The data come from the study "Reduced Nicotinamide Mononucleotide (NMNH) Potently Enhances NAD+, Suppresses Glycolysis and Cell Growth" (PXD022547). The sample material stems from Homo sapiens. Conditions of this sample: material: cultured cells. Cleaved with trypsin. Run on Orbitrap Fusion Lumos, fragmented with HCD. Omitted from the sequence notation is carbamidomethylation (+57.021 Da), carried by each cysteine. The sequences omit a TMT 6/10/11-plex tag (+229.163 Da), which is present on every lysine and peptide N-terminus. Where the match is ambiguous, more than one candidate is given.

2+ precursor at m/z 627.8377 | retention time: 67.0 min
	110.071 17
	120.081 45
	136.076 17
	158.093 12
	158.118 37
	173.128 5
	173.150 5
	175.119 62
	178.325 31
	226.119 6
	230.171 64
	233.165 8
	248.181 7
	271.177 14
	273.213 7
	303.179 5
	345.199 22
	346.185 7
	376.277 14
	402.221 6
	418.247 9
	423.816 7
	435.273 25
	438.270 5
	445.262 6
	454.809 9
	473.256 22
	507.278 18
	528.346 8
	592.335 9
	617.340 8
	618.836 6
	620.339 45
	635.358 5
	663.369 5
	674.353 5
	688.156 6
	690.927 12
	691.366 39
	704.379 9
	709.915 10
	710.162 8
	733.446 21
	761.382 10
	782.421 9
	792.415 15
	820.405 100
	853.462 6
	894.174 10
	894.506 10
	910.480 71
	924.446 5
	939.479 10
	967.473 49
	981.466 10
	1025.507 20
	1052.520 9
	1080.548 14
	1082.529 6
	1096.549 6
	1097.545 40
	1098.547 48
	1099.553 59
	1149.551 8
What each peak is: y1 +R 175.119; y3 +FL 435.273; y5 +AE 635.358; y6 +F 782.421; y7 +A 853.462; y8 +G 910.480; b1 +D 345.199; b2 +G 402.221; b3 +A 473.256; b5 +FA 691.366; b6 +E 820.405; b7 +F 967.473; b8 +L 1080.548; y1-NH3 158.093; y2-NH3 271.177; y3-NH3 418.247; y5-H2O 617.340; a3 445.262; a5 663.369; a6 792.415; a7 939.479; p-H2O^2 618.836; immonium F 120.081; whole tag 230.171
Top candidate: DGAFAEFLR
Est. probability: 99%
Elemental formula: C55[13C]4H88N13[15N]O16 | Monoisotopic mass: 1253.6607 Da | Error: +0.1 ppm | Bonds covered: 8 of 8 | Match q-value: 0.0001 | From protein: Multidrug resistance-associated protein 1 (ABCC1, P33527) | Residues: 859-867 | Observed mass: 1253.661 Da